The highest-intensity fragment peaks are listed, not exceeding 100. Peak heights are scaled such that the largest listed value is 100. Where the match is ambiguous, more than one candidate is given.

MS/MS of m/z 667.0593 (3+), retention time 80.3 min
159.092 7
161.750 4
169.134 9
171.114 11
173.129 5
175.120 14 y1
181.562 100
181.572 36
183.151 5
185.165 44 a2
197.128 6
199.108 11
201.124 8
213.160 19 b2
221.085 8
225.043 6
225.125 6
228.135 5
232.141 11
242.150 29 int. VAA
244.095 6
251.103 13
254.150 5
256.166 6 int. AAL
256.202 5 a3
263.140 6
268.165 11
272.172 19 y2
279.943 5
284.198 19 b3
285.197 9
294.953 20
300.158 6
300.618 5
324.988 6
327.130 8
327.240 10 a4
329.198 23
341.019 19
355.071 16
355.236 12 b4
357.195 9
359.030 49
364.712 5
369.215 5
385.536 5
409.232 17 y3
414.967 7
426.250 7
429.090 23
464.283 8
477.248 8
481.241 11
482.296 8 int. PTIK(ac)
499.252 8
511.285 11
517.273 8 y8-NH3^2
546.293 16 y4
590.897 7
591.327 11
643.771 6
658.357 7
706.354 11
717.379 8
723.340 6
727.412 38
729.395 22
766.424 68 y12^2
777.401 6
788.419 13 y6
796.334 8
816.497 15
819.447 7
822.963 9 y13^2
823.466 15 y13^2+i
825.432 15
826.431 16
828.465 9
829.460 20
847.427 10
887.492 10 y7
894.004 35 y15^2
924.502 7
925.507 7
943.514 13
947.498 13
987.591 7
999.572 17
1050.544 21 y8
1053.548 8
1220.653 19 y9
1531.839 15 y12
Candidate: IVAALPTIK(ac)YVLEHHPR
Confidence: 99%
PTMs: acetylation on K9
Formula: C94H151N25O23
Theoretical neutral mass: 1998.1415 Da
Source protein: Phosphoglycerate kinase (PGK1, P00560)
Protein positions: 40-56
Organism: Saccharomyces cerevisiae
Observed mass: 1998.156 Da

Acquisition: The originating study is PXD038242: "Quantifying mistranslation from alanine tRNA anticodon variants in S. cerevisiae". Sample: Saccharomyces cerevisiae. Sample details: material: cells; medium: medium lacking leucine and uracil. Proteins were proteolysed with trypsin. The spectra come from Orbitrap Eclipse, and fragmentation was by HCD.